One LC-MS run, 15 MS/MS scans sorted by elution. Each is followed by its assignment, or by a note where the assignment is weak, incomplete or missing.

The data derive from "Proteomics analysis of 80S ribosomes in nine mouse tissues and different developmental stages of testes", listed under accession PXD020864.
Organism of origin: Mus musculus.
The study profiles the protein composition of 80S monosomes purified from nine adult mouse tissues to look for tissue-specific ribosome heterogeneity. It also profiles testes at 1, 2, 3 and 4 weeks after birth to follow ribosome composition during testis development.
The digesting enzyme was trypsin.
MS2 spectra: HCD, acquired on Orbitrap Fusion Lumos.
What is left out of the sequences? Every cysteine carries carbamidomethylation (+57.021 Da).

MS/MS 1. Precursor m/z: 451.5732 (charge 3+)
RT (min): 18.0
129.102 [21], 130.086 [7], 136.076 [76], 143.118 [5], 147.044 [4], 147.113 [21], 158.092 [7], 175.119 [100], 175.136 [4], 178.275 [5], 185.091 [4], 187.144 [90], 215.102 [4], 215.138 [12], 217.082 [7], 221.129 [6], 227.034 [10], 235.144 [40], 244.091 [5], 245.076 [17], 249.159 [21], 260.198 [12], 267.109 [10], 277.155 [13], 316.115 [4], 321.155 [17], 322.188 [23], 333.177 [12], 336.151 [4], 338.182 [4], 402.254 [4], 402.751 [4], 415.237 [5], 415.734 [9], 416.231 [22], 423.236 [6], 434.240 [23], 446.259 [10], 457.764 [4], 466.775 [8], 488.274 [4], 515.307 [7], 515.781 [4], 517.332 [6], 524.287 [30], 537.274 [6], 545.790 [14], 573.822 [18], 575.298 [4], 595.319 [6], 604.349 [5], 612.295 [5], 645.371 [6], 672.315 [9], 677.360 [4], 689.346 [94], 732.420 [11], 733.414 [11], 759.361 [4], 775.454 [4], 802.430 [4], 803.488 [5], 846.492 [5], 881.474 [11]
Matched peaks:
ion	m/z
y1	147.11
y2	260.20
y4	517.33
y6	775.45
y7	846.49
y8^2+	488.27
y9^2+	545.79
y10^2+	595.32
y1-H2O	129.10
y1-NH3	130.09
y7-NH3^2+	415.24
y9-NH3^2+	537.27
a2	235.14
Imm-Y	136.08
Peptide matches:
  YVDEASK(carb)KEIK (confidence 0.35)
  (carb)-YVDEASKKEIK (confidence 0.35)
Positional isomers that this scan does not fully resolve.

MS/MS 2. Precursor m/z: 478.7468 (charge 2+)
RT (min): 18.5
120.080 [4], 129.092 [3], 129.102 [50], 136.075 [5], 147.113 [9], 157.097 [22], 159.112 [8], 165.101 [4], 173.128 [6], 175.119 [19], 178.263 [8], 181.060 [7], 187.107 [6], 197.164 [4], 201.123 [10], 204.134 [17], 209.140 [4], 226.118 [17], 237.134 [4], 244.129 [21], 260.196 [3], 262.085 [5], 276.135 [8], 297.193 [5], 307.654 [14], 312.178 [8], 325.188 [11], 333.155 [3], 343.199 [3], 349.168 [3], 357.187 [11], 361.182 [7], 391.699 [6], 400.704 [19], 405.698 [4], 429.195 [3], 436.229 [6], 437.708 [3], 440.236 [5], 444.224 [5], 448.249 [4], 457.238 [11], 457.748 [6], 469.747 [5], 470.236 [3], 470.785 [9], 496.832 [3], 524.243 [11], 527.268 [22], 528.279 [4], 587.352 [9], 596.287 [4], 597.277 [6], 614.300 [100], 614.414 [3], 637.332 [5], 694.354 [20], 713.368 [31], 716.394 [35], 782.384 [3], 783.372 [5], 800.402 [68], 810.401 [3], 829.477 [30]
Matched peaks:
ion	m/z
y1	175.12
y2	312.18
y3	440.24
y4	527.27
y5	614.30
y5^2+	307.65
y6	713.37
y6^2+	357.19
y7	800.40
y7^2+	400.70
b1	157.10
b2	244.13
b3	343.20
b7	782.38
y5-H2O	596.29
y5-NH3	597.28
y7-NH3	783.37
b2-H2O	226.12
b3-H2O	325.19
a1	129.10
precursor-H2O^2+	469.75
precursor-NH3^2+	470.24
int. SV-CO	159.11
int. SV	187.11
Peptide matches:
  (carb)-LSVSSQHR (confidence 0.85)
Modified residues: carbamylation on the N-terminus
Precursor mass error: -4.7 ppm
Residues whose order the peaks leave open: none

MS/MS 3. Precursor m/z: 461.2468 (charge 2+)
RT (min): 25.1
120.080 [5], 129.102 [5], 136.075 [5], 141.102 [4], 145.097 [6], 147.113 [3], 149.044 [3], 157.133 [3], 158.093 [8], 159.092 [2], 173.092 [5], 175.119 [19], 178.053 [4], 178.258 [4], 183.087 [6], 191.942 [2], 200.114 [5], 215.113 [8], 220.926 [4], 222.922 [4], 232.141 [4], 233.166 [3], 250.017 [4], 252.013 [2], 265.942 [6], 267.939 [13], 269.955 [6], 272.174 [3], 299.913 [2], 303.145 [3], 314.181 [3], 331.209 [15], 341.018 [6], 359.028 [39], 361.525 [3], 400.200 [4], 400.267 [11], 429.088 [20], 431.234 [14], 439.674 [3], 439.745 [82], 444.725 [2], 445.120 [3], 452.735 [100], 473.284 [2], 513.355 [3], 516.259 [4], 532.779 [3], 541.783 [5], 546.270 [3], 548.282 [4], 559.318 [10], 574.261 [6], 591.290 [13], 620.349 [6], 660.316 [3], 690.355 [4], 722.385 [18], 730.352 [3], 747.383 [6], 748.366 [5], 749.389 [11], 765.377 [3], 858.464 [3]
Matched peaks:
ion	m/z
y1	175.12
y2	232.14
y3	331.21
y5	559.32
y6	722.39
b1	200.11
b4	591.29
b5	690.36
b6	747.38
y1-NH3	158.09
y2-NH3	215.11
y3-NH3	314.18
b4-NH3	574.26
b6-NH3	730.35
precursor-NH3^2+	452.74
Imm-Y	136.08
Peptide matches:
  (carb)-RYVEVGR (confidence 0.85)
Modified residues: carbamylation on the N-terminus
Precursor mass error: -4.1 ppm
Residues whose order the peaks leave open: V3-E4

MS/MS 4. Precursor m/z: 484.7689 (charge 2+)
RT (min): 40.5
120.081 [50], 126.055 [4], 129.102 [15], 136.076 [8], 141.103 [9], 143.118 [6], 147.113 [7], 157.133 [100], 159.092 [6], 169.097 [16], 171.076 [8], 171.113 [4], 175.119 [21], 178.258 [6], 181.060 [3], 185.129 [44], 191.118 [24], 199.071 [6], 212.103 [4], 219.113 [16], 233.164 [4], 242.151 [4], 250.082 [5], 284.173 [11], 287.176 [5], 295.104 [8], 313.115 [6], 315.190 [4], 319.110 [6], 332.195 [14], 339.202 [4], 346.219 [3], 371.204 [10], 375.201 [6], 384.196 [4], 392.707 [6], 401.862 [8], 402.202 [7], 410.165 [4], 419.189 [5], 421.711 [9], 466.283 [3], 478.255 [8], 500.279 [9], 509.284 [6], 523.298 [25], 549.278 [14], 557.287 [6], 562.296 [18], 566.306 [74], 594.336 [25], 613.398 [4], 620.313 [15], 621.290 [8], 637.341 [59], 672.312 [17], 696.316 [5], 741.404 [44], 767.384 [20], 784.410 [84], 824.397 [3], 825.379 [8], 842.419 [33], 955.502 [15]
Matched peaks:
ion	m/z
y1	175.12
y2	346.22
y3	509.28
y4	566.31
y5	637.34
y6	784.41
y6^2+	392.71
b2	185.13
b3	332.20
y4-NH3	549.28
y5-NH3	620.31
y6-NH3	767.38
y6-NH3^2+	384.20
a2	157.13
int. FA-CO	191.12
int. FA	219.11
Imm-F	120.08
Imm-Y	136.08
Peptide matches:
  AIFAGYK(carb)R (confidence 0.90)
Modified residues: carbamylation on K7
Precursor mass error: -0.7 ppm
Protein's organism: Mus musculus
Residues whose order the peaks leave open: A1-I2

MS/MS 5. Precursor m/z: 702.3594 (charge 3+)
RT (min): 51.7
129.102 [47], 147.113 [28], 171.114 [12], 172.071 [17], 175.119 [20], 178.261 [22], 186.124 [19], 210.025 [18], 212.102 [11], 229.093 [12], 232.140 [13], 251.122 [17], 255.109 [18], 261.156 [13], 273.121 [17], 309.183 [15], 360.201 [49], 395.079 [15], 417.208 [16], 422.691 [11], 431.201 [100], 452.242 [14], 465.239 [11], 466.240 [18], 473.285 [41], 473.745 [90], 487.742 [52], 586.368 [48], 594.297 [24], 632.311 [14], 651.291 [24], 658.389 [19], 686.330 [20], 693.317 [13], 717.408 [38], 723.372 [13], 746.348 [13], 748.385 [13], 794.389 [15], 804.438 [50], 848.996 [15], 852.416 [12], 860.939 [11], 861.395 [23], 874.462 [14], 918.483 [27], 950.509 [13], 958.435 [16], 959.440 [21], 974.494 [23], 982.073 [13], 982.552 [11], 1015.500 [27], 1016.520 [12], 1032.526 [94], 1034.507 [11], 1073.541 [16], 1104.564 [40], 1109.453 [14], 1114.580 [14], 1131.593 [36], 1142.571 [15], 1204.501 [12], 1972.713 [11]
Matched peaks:
ion	m/z
y1	175.12
y3	360.20
y4	473.29
y5	586.37
y6	717.41
y7	804.44
y8	918.48
y9	1032.53
y10	1131.59
y13^2+	748.39
b2	172.07
b3	273.12
b8	861.40
b8^2+	431.20
b9	974.49
b9^2+	487.74
b10	1073.54
b11^2+	594.30
y9-NH3	1015.50
y10-NH3	1114.58
b3-H2O	255.11
b8-NH3^2+	422.69
b13-NH3^2+	686.33
int. IG	171.11
int. NN	229.09
Peptide matches:
  (carb)-GATLSHHNIVNNSMLIGQR (confidence 0.75)

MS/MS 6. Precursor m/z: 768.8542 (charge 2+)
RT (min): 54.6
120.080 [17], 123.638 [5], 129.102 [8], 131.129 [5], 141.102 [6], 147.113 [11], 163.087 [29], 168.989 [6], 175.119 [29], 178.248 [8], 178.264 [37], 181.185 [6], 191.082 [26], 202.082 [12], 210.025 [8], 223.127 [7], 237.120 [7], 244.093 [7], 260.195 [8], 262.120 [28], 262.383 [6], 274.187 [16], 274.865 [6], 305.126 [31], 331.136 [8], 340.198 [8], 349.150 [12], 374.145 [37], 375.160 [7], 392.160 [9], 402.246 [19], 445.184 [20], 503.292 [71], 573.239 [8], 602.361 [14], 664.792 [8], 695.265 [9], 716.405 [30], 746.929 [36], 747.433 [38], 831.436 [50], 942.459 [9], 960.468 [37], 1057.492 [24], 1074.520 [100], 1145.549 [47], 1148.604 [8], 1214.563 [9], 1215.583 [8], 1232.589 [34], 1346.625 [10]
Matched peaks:
ion	m/z
y1	175.12
y2	274.19
y3	402.25
y4	503.29
y5	602.36
y6	716.41
y7	831.44
y8	960.47
y9	1074.52
y10	1145.55
y11	1232.59
y12	1346.63
b1	191.08
b2	305.13
b3	392.16
y8-H2O	942.46
y9-NH3	1057.49
y11-H2O	1214.56
b3-H2O	374.15
b4-H2O	445.18
a1	163.09
int. NS	202.08
int. NE	244.09
Imm-F	120.08
Peptide matches:
  (carb)-FNSANEDNVTQVR (confidence 0.90)
Modified residues: carbamylation on the N-terminus
Precursor mass error: -1.7 ppm
Protein's organism: Mus musculus
Residues whose order the peaks leave open: none

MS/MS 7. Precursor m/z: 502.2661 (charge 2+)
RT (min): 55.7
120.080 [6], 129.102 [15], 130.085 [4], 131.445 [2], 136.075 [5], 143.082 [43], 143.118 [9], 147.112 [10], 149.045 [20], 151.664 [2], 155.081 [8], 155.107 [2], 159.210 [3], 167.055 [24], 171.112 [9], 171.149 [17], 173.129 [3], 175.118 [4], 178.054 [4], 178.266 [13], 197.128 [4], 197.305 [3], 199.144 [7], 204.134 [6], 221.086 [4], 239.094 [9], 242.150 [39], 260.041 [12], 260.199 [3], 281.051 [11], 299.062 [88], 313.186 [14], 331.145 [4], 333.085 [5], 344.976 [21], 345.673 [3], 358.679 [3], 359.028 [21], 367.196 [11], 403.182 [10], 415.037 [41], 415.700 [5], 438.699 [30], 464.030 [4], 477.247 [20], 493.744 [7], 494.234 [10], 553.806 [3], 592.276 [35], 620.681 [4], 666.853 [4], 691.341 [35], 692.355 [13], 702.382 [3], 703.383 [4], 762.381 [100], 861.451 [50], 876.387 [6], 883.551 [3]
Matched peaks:
ion	m/z
y1	147.11
y2	260.20
y4	477.25
y5	592.28
y6	691.34
y7	762.38
y8	861.45
b1	143.08
b2	242.15
b3	313.19
y1-H2O	129.10
y1-NH3	130.09
int. VA-CO	143.12
int. VA	171.11
int. CGI	331.15
int. DCG	333.09
Peptide matches:
  (carb)-VVAVDCGIK (confidence 0.85)
Modified residues: carbamylation on the N-terminus
Precursor mass error: +0.8 ppm
Protein's organism: Mus musculus
Residues whose order the peaks leave open: C6-G7

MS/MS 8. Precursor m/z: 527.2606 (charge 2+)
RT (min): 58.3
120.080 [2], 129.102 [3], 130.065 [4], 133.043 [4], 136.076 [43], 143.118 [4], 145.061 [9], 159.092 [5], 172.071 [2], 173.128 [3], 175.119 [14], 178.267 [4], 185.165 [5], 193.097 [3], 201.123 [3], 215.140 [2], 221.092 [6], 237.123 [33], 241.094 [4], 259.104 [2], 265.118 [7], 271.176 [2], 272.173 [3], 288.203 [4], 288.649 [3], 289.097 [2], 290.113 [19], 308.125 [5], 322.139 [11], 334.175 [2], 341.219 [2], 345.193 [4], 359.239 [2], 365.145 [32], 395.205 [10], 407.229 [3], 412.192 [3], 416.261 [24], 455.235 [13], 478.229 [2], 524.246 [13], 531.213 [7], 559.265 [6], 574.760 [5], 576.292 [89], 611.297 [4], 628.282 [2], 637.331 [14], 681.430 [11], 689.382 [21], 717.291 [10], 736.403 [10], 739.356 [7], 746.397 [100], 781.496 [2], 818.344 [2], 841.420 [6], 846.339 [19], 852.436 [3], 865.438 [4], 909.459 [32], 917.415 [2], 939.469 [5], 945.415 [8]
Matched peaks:
ion	m/z
y1	175.12
y2	288.20
y3	359.24
y4	416.26
y5	576.29
y5^2+	288.65
y6	689.38
y6^2+	345.19
y7	746.40
y8	909.46
y8^2+	455.24
b1	145.06
b2	308.13
b3	365.15
b4	478.23
y2-NH3	271.18
y5-NH3	559.27
b2-H2O	290.11
int. YG-CO	193.10
int. YG	221.09
int. CGA	289.10
int. YGI	334.18
Imm-C(cam)	133.04
Imm-Y	136.08
Peptide matches:
  (carb)-TYGICGAIR (confidence 0.90)
Modified residues: carbamylation on the N-terminus
Precursor mass error: -0.6 ppm
Residues whose order the peaks leave open: none

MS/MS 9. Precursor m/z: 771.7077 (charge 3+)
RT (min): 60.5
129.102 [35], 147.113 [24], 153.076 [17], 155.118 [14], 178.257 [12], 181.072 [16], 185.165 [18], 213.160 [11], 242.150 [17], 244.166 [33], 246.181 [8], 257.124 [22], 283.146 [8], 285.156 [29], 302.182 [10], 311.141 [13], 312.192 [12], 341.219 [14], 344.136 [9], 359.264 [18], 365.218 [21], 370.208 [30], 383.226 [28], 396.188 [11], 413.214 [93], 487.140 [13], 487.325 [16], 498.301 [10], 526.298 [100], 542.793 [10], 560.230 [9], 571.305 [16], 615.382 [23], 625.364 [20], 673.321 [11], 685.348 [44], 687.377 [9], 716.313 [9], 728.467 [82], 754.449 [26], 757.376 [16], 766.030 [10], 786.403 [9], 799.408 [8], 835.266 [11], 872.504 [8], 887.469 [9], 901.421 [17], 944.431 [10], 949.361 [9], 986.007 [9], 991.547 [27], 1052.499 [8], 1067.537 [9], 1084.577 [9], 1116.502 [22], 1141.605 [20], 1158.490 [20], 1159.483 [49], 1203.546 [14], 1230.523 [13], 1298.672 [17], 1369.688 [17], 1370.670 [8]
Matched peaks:
ion	m/z
y1	147.11
y6	687.38
y8	872.50
y10	1084.58
y10^2+	542.79
y11	1141.61
y11^2+	571.31
y13	1369.69
y13^2+	685.35
y15^2+	799.41
b1	181.07
b2	344.14
b5	716.31
b7	944.43
y1-H2O	129.10
y10-NH3	1067.54
a1	153.08
precursor-NH3^3+	766.03
Peptide matches:
  (carb)-HYCVILDPMGPDGKNQLGQK (confidence 0.40)

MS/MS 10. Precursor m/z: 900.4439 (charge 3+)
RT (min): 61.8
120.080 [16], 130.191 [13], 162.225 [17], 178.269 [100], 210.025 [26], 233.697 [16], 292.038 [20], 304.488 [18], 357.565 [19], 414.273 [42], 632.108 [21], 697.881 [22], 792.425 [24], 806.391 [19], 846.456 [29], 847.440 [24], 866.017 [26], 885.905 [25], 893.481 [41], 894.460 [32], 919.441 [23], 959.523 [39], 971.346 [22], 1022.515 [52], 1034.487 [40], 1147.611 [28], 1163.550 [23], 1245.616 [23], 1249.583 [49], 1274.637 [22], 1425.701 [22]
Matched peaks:
ion	m/z
y7	792.43
y8	893.48
y9	1022.52
b7	846.46
b8	959.52
b11	1274.64
y20-H2O^2+	1163.55
Imm-F	120.08
Peptide matches:
  VVRNEFTLGEECELETMTGEKVK isolated at M+1 (confidence 0.90)
Modified residues: only the fixed ones
Protein's organism: Mus musculus
Residues whose order the peaks leave open: V1-T7, G9-E11, C12-L14, M17-K23

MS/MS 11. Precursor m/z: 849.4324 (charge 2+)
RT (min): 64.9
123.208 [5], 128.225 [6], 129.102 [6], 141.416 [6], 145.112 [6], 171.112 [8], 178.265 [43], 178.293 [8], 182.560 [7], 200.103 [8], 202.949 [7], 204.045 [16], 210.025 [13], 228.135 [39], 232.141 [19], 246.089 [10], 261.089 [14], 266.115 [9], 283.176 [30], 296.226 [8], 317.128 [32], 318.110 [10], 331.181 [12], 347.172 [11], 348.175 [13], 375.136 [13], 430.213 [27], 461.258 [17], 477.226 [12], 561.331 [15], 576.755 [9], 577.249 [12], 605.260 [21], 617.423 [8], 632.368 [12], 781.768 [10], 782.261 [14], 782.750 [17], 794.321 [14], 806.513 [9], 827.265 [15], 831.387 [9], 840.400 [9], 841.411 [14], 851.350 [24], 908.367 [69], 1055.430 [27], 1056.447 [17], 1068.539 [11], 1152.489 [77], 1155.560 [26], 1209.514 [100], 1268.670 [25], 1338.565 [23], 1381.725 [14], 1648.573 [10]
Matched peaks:
ion	m/z
y8	841.41
y10	1068.54
y11	1155.56
y12	1268.67
y13	1381.73
b1	204.05
b2	317.13
b3	430.21
y1-H2O	129.10
Peptide matches:
  (carb)-CILLSNLSNTSHAPK (confidence 0.35)

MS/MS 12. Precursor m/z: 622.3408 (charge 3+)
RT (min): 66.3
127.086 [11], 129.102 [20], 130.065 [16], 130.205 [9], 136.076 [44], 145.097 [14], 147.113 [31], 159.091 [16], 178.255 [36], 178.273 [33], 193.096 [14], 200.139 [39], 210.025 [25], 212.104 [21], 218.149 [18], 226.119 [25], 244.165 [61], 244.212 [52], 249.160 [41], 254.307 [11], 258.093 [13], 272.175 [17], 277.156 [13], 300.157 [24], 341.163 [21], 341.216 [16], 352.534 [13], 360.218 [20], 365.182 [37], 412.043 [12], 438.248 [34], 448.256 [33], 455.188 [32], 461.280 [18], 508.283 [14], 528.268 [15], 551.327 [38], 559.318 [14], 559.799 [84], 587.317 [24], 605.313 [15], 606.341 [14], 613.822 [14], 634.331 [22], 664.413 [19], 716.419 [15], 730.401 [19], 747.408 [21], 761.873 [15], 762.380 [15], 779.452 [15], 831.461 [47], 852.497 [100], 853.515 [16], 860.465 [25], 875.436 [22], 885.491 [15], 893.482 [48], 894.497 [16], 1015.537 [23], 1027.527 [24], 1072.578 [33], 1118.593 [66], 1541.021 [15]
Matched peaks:
ion	m/z
y1	147.11
y2	244.17
y4	438.25
y5	551.33
y6	664.41
y7	779.45
y8	893.48
y10	1118.59
y10^2+	559.80
b2	277.16
b3	448.26
b4	634.33
b5	747.41
y1-H2O	129.10
b5-NH3	730.40
a2	249.16
a4	606.34
int. PQND	455.19
Imm-Y	136.08
Imm-W	159.09
Peptide matches:
  IYK(carb)WLPQNDLLGHPK (confidence 0.40)
  LYK(carb)WIPQNDLLGHPK (confidence 0.40)
  (carb)-IYKWLPQNDLLGHPK (confidence 0.05)

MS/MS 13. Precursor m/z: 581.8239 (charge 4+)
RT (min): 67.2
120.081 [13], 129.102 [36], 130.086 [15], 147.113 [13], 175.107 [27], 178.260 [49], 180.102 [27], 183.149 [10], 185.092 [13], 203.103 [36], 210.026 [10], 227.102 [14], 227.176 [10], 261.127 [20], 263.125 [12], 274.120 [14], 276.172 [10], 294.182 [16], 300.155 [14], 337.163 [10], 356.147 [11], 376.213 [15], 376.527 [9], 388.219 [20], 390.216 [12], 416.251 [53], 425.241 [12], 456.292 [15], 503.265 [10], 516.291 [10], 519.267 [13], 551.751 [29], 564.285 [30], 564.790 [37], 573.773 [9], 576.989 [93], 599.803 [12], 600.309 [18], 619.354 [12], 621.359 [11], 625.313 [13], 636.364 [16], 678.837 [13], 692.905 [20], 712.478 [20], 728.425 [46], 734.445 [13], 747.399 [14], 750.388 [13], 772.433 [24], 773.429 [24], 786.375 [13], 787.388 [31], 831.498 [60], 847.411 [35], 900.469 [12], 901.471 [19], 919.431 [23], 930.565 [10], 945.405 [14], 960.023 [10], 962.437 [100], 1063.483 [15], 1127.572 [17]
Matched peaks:
ion	m/z
y1	147.11
y2	294.18
y5	621.36
y6	734.45
y7	831.50
y7^2+	416.25
y8	930.57
y13^2+	773.43
b3	337.16
b7^2+	390.22
b9^2+	503.27
b13^2+	747.40
y1-H2O	129.10
y1-NH3	130.09
y2-H2O	276.17
b5-H2O	519.27
b16-NH3^2+	901.47
int. VPLD	425.24
Imm-F	120.08
Peptide matches:
  (carb)-GVHTVKNPENFKVPLDVIFK (confidence 0.30)

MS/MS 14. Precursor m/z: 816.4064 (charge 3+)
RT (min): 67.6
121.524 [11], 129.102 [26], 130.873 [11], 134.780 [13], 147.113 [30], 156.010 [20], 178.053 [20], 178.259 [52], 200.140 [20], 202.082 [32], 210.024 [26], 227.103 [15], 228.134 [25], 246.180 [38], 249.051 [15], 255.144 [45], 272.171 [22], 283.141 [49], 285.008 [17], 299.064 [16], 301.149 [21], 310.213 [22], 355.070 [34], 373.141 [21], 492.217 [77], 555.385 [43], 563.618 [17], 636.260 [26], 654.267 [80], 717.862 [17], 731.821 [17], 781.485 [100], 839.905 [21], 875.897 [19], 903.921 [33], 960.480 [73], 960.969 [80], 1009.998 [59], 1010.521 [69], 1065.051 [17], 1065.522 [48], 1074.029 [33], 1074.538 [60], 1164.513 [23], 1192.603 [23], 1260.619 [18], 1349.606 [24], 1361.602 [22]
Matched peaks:
ion	m/z
y1	147.11
y2	246.18
y5	555.39
y7	781.49
y12^2+	717.86
y15^2+	903.92
y16^2+	960.48
y17^2+	1010.00
y18^2+	1074.03
b3	202.08
b4	301.15
b11	1164.51
y1-H2O	129.10
y18-H2O^2+	1065.05
y18-NH3^2+	1065.52
b4-H2O	283.14
b13-NH3	1361.60
int. PLV	310.21
y18^2+ M+1	1074.54
Peptide matches:
  GGSVQVLEDQELTCQPEPLVVK plus a sodium ion in place of a proton (+21.982 Da), site not determined (confidence 0.90)

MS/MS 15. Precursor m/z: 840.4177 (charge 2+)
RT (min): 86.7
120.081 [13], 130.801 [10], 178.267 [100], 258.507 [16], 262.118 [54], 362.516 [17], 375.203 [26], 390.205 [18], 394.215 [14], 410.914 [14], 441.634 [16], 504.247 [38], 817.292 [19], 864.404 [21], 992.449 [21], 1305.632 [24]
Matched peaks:
ion	m/z
y8	864.40
y9	992.45
y12	1305.63
b2	262.12
b3	375.20
b4	504.25
int. FLE	390.21
Imm-F	120.08
Peptide matches:
  (carb)-AFLEALQNQAETSSK (confidence 0.40)